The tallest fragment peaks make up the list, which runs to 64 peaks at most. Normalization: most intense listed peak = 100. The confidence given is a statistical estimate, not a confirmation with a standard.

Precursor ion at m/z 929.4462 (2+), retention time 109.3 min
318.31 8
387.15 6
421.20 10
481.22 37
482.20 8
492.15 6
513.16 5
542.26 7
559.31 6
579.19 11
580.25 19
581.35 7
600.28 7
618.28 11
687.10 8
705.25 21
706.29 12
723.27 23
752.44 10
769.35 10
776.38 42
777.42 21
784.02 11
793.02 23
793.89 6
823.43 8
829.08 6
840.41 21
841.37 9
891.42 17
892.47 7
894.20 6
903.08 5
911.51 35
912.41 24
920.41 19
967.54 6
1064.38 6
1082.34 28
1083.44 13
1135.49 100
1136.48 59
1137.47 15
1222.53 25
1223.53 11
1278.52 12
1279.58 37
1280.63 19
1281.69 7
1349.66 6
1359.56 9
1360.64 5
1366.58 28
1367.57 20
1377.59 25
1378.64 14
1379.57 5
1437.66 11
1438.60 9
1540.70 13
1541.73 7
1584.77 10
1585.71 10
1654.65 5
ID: C[Propionamide]VFASGSPFDPVVYNGK
Conf.: more likely than not
Ion assignments: {"y3": 318.31, "y4": 481.22, "y5": 580.25, "y7": 776.38, "y8": 891.42, "y10": 1135.49, "y11": 1222.53, "y12": 1279.58, "y13": 1366.58, "y14": 1437.66, "y15": 1584.77, "y15 2+": 793.02, "b3": 421.20, "b4": 492.15, "b5": 579.19, "b7": 723.27, "b9": 967.54, "b10": 1082.34, "b12": 1278.52, "b13": 1377.59, "b14": 1540.70, "b15": 1654.65, "y10-H2O 2+": 559.31, "y15-H2O 2+": 784.02, "b6-H2O": 618.28, "b7-H2O": 705.25, "b10-H2O": 1064.38, "b13-H2O": 1359.56, "parent-H2O 2+": 920.41, "y4 M+1": 482.20, "y5 M+1": 581.35, "b7-H2O M+1": 706.29, "y7 M+1": 777.42, "y8 M+1": 892.47, "b10 M+1": 1083.44, "y10 M+1": 1136.48, "y11 M+1": 1223.53, "y12 M+1": 1280.63, "b13-H2O M+1": 1360.64, "y13 M+1": 1367.57, "b13 M+1": 1378.64, "y14 M+1": 1438.60, "b14 M+1": 1541.73, "y15 M+1": 1585.71}

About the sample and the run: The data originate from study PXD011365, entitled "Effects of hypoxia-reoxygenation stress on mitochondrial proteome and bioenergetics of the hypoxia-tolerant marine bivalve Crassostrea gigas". The origin of the sample is Magallana gigas. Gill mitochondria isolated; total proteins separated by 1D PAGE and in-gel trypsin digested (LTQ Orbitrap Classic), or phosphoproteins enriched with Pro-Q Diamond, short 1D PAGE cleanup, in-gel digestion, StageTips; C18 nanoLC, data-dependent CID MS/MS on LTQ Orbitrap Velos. Sample details: material: gill mitochondria; extract: phosphoprotein-enriched mitochondrial proteins. Proteins were cut into peptides with trypsin. Dissociation method: CID. The fragment scans are low resolution (about ±0.5 m/z).